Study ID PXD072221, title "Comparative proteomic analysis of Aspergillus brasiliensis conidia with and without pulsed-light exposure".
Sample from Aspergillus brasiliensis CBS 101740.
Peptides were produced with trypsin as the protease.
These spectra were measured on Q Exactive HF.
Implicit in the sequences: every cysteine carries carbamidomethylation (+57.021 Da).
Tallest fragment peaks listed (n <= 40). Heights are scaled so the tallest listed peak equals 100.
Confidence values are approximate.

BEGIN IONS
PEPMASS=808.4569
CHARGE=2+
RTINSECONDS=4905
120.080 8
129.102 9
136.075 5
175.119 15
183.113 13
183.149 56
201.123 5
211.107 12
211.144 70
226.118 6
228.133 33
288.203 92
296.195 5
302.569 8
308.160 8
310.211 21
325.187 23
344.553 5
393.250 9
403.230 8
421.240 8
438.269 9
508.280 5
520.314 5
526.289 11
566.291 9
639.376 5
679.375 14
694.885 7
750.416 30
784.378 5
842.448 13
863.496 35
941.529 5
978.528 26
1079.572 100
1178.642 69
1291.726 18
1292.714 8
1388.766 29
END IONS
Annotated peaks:
* 1079.572 = y9
* 288.203 = y2
* 211.144 = int. PL
* 1178.642 = y10
* 183.149 = int. PL-CO
* 863.496 = y7
* 228.133 = b2
* 750.416 = y6
* 1388.766 = y12
* 978.528 = y8
* 325.187 = b3
* 310.211 = int. PLV
* 1291.726 = y11
* 175.119 = y1
* 679.375 = y5
* 183.113 = int. VT-H2O
* 211.107 = b2-NH3
* 526.289 = int. PLVTD
* 438.269 = b4
* 566.291 = y4
* 403.230 = y3
* 308.160 = b3-NH3
* 421.240 = b4-NH3
* 694.885 = y12++
* 201.123 = int. VT
* 136.075 = Imm-Y
* 520.314 = b5-NH3
Possible peptides:
#1 LNPLVTDLALYDIR (confidence 99%)
Theoretical neutral mass: 1614.8981 Da
Intensity explained: 89%
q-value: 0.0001
Taxon: Aspergillus brasiliensis
Order not fixed by the main ion series: L1-N2